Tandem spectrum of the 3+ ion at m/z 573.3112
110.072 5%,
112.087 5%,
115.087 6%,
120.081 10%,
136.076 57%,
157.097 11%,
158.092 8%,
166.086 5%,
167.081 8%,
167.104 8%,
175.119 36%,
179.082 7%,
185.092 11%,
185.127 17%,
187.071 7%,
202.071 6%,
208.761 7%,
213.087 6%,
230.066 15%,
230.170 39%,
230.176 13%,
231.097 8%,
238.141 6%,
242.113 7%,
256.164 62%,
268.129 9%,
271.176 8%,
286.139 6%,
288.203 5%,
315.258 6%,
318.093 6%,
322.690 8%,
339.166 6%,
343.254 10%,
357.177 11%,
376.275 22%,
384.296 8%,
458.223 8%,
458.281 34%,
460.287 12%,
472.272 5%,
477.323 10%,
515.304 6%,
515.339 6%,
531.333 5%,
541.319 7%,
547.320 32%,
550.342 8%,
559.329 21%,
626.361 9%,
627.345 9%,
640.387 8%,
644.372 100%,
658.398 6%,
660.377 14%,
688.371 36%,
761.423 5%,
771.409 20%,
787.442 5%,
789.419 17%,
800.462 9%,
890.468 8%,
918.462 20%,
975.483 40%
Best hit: [+229.1629]-LDTETEGVPSTAIR, 0.99
Elemental formula: C70[13C]4H125N18[15N]O27
Calculated monoisotopic mass: 1716.9097 Da
Error: +1.2 ppm
Intensity explained: 66%
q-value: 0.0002
Source protein: Cyclin-dependent kinase 2 (CDK2, P24941)
Observed mass: 1716.912 Da
Peak identities:
| m/z | ion |
|---|---|
| 112.09 | imm(R-NH3) |
| 157.10 | int(GV) |
| 158.09 | y1-NH3 |
| 167.08 | int(PS-H2O) |
| 175.12 | y1 |
| 185.09 | int(PS) |
| 185.13 | int(AI) |
| 187.07 | int(EG) |
| 213.09 | int(TE-H2O) |
| 230.17 | tag ion |
| 231.10 | int(TE) |
| 268.13 | int(EGV-H2O) |
| 271.18 | y2-NH3 |
| 286.14 | int(EGV) |
| 288.20 | y2 |
| 315.26 | a1 |
| 322.69 | y6(2+) |
| 343.25 | b1 |
| 357.18 | int(PSTA) |
| 458.28 | b2 |
| 460.29 | y4 |
| 531.33 | a3 |
| 541.32 | b3-H2O |
| 547.32 | y5 |
| 559.33 | b3 |
| 626.36 | y6-H2O |
| 627.35 | y6-NH3 |
| 644.37 | y6 |
| 660.38 | a4 |
| 688.37 | b4 |
| 761.42 | a5 |
| 771.41 | b5-H2O |
| 789.42 | b5 |
| 800.46 | y8 |
| 890.47 | a6 |
| 918.46 | b6 |
| 975.48 | b7 |

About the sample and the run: The sample is from Homo sapiens. Experimental condition: run type: fraction series; material: cells; fraction: 1. The sample was digested using trypsin. The mass spectrometer used was Q Exactive HF, with HCD as the fragmentation method.